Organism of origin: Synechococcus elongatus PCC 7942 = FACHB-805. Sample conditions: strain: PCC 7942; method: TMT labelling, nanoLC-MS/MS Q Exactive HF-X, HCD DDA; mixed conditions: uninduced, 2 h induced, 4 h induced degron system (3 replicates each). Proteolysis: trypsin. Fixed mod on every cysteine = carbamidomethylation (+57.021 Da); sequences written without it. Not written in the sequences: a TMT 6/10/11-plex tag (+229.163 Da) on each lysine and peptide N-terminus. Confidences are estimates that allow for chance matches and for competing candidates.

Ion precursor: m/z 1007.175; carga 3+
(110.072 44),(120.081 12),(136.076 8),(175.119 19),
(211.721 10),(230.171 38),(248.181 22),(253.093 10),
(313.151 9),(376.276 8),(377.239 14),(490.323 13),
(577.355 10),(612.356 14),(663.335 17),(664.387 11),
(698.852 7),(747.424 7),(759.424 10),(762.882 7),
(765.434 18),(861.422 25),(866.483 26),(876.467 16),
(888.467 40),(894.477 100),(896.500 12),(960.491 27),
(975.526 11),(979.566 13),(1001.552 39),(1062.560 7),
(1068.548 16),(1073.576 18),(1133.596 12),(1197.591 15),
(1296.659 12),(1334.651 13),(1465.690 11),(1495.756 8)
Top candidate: ELMEEVIHDAQAQYASPELNIAYR
Estimated probability: 0.90
Mods: only the fixed ones
Elemental formula: C130[13C]4H208N33[15N]O43S
Matched intensity: 36%
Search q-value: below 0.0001
Precursor neutral mass: 3018.503 Da
Marked peaks:
| m/z | ion |
|---|---|
| 110.072 | immonium H |
| 136.076 | immonium Y |
| 175.119 | y1 |
| 230.171 | tag ion |
| 663.335 | b9^2 |
| 698.852 | b10^2 |
| 762.882 | b11^2 |
| 861.422 | b5 |
| 960.491 | b6 |
| 975.526 | y8 |
| 1062.560 | y9 |
| 1073.576 | b7 |
| 1133.596 | y10 |
| 1296.659 | y11 |
| 1495.756 | y13 |